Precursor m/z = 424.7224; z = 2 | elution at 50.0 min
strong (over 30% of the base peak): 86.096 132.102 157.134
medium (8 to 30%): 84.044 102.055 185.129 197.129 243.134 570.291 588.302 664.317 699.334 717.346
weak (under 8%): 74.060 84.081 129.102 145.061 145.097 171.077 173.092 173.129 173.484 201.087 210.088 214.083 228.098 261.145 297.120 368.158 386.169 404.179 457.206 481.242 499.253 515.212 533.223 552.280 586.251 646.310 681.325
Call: ALSGSTAEL - 90%
Mods: none; Molecular formula: C35H61N9O15; Monoisotopic mass: 847.4287 Da; Source protein: Nesprin-2 (SYNE2, Q8WXH0); Observed mass: 847.430 Da; Order not shown by the fragments: A1-L2, S3-A7
Peak identities: 86.10 imm(L/I), 132.10 y1, 157.13 a2, 243.13 y2-H2O, 717.35 b8, 102.06 imm(E), 185.13 b2, 84.04 imm(E-H2O), 699.33 b8-H2O, 664.32 y7, 570.29 b7-H2O, 588.30 b7, 201.09 internal AE, 261.15 y2, 145.06 internal SG, 173.09 internal TA, 499.25 b6-H2O, 145.10 internal TA-CO, 646.31 y7-H2O, 74.06 imm(T)

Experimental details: The sample was sourced from Homo sapiens. The study characterises the HLA class I immunopeptidome of an Ewing sarcoma cell line expressing HLA-A*02:01 to find presented epitopes of the tumour-associated antigen LOXHD1. Cells were analysed before and after interferon gamma exposure, and the eluted peptides were fractionated into pools before LC-MS. The sample: run type: fraction series; strain: SK-N-MC expressing HLA-A*02:01; material: cells; health: Ewing sarcoma; treatment: interferon gamma; dose: 100 IU/mL; time: 24 h; extract: HLA class I peptides (bb7.2 immunoprecipitation); fraction: 3. Proteolytic digestion was not part of the sample preparation. Which instrument and fragmentation? Orbitrap Fusion and HCD.